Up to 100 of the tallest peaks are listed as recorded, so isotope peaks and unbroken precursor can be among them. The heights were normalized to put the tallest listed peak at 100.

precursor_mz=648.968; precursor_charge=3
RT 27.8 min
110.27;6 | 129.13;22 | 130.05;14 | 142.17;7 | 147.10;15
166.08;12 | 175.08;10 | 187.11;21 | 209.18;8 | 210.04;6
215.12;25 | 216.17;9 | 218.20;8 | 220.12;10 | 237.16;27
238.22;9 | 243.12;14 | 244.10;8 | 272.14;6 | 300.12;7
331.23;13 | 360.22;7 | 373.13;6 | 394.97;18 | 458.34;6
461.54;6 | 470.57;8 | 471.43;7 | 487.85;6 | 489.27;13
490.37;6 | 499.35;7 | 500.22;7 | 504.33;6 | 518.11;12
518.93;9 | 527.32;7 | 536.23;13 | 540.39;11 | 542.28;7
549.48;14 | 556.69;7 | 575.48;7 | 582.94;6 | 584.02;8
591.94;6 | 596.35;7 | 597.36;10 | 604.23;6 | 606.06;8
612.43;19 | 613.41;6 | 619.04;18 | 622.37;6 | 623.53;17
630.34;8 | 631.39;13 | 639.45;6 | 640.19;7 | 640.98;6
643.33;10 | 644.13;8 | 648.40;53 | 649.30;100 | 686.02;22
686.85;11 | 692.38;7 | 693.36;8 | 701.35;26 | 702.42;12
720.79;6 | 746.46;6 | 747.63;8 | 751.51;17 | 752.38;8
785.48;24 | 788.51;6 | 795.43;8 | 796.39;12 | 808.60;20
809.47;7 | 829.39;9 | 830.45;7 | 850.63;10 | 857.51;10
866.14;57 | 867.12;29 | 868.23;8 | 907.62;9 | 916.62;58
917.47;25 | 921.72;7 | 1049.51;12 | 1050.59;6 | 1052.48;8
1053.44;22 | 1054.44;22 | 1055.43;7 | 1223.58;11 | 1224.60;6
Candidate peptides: {"ITDNMFCAGYKPDEGKR": "secure"}
Matched intensity: 27%
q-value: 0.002
Neutral mass: 1943.882 Da
Residues whose order the peaks leave open: C7-A8, G9-Y10, G15-K16
Fragment matches: 175.08 y1; 187.11 a2; 215.12 b2; 360.22 y3; 489.27 y4; 604.23 y5; 612.43 y11 2+; 686.02 y12 2+; 701.35 y6; 702.42 y6 isotope; 751.51 y13 2+; 808.60 y14 2+; 829.39 y7; 866.14 y15 2+; 916.62 y16 2+; 1049.51 y9; 1050.59 y9 isotope; 1223.58 y11; 1224.60 y11 isotope

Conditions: The sample was sourced from Homo sapiens. Recorded for this sample: material: cerebrospinal fluid; clinical group: non-pregnant. The proteins were cleaved with trypsin. Instrument = Orbitrap Fusion Lumos; fragmentation = HCD. Expect fragment mass errors of up to 0.5 m/z.